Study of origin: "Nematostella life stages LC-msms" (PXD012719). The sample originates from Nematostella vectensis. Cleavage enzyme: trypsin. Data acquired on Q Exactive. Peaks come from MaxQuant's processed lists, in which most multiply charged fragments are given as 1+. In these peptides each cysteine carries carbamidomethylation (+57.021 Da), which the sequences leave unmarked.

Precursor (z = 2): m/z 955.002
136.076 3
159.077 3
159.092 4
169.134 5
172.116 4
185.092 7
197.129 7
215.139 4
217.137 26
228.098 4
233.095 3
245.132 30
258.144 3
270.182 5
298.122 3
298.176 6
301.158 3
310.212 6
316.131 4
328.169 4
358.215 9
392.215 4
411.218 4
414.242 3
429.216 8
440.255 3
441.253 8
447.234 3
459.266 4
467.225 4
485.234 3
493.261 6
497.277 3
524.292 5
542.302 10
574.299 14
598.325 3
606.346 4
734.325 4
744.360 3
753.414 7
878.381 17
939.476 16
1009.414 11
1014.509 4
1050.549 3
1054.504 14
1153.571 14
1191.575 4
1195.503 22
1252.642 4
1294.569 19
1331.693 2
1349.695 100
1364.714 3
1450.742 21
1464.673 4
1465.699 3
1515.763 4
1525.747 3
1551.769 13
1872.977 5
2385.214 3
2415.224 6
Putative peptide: MLLTTPVVDGEFLTGSTK, 0.99
PTMs: none | Calculated mass: 1907.9914 Da | Bonds covered: 12 of 17 | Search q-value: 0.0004 | Species: Nematostella vectensis | Measured neutral mass: 1907.989 Da | Order taken from the database: M1-L2, G10-E11, G15-K18
Identified fragments:
| m/z | ion |
|---|---|
| 392.22 | y4 |
| 493.26 | y5 |
| 606.35 | y6 |
| 753.41 | y7 |
| 939.48 | y9 |
| 1054.50 | y10 |
| 1153.57 | y11 |
| 1252.64 | y12 |
| 1349.70 | y13 |
| 1450.74 | y14 |
| 245.13 | b2 |
| 358.22 | b3 |
| 459.27 | b4 |
| 1331.69 | y13-H2O |
| 441.25 | b4-H2O |
| 542.30 | b5-H2O |
| 217.14 | a2 |
| 159.08 | internal TG |
| 169.13 | internal PV-CO |
| 197.13 | internal PV |
| 215.14 | internal LT |
| 298.18 | internal TPV |